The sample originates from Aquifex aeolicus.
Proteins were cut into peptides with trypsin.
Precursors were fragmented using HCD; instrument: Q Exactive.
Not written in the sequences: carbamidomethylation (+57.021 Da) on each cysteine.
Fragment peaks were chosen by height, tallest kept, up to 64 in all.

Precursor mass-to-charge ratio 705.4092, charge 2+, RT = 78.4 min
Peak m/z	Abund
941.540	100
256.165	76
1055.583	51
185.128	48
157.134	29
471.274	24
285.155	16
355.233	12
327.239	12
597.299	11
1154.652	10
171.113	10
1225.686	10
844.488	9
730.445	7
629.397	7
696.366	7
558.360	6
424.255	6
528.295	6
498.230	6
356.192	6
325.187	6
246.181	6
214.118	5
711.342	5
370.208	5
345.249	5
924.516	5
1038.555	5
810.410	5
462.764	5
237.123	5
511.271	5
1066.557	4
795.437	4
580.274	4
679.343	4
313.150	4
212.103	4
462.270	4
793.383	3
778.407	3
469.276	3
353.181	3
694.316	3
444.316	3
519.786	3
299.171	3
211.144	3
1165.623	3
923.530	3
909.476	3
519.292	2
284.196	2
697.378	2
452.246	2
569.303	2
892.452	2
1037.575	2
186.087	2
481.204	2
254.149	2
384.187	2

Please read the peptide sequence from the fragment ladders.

The precursor m/z of 705.4092 at charge 2+ translates to a neutral mass of 1408.804 Da.

The y-ion series, read from the C-terminus, with a start of 19.018 (water plus a proton):
y2 246.181: +227.163 = possibly K + V (order not shown)
y3 345.249: +99.068 = V
y4 444.316: +99.067 = V
y5 558.360: +114.044 = N
y6 629.397: +71.037 = A
y7 730.445: +101.048 = T
y8 844.488: +114.043 = N
y9 941.540: +97.052 = P
y10 1055.583: +114.043 = N
y11 1154.652: +99.069 = V
y12 1225.686: +71.034 = A
Mass difference, last y ion to MH+: 184.13 = possibly A + L/I (order not shown)

b ions in order from the N-terminus, measured from a proton (1.007):
b2 185.128: +184.121 = possibly A + L/I (order not shown)
b3 256.165: +71.037 = A
b4 355.233: +99.068 = V
b5 469.276: +114.043 = N

So far the sequence reads <gap 184.121>AVNPNTANVV<gap 227.163>, with masses in place of the unread parts.

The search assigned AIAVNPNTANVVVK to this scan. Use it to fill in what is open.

184.121 = AI (calculated 184.121)
227.163 = VK (calculated 227.163)
Total: 1408.804 Da calculated, 1408.804 Da from the precursor.

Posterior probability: 0.99
Fragment annotation:
246.181: y2
345.249: y3
444.316: y4
558.360: y5
629.397: y6
730.445: y7
844.488: y8
941.540: y9
471.274: y9++
1055.583: y10
528.295: y10++
1154.652: y11
1225.686: y12
185.128: b2
256.165: b3
355.233: b4
469.276: b5
327.239: y3-H2O
923.530: y9-H2O
924.516: y9-NH3
462.270: y9-H2O++
462.764: y9-NH3++
1037.575: y10-H2O
1038.555: y10-NH3
519.292: y10-H2O++
519.786: y10-NH3++
452.246: b5-NH3
157.134: a2
171.113: internal AV
186.087: internal AN
212.103: internal NP
214.118: internal VN
284.196: internal IAV
285.155: internal AVN
313.150: internal PNT
384.187: internal PNTA
498.230: internal PNTAN
597.299: internal PNTANV